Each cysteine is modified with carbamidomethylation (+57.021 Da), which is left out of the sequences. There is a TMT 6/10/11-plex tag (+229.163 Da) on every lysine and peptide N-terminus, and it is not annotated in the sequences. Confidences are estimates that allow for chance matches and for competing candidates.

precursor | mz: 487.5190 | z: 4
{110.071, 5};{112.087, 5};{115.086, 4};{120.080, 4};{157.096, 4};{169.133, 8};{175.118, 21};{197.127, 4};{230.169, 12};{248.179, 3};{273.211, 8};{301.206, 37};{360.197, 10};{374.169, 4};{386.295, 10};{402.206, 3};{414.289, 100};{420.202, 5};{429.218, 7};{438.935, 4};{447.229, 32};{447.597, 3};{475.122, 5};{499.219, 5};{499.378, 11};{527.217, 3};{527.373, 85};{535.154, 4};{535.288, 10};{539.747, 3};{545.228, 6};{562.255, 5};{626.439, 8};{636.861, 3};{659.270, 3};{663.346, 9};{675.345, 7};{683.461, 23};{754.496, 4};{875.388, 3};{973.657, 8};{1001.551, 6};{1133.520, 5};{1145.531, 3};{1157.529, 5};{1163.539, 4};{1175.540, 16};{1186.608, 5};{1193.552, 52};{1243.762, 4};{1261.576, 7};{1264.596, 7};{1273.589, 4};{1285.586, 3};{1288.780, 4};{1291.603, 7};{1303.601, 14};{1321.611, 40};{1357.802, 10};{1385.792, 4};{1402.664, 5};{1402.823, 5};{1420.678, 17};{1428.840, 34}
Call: not identified

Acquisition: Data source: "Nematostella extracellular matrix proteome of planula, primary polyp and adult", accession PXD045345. Source organism: Nematostella vectensis. Sample details: material: decellularized mesoglea (extracellular matrix). The enzyme used for digestion was trypsin. Measured on Q Exactive.